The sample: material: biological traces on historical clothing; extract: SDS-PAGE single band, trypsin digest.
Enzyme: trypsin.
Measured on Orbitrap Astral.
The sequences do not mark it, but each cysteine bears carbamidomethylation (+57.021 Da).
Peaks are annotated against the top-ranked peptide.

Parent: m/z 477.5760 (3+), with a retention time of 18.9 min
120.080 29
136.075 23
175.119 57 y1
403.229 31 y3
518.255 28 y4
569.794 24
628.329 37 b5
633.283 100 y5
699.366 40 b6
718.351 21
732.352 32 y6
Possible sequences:
- KELQEAVDDLDR | very strong, 99%
Chemical formula: C59H99N17O24
Precursor error: +0.9 ppm
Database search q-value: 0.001
Measured neutral mass: 1429.706 Da
Stretches of unproven order: K1-E5, L10-D11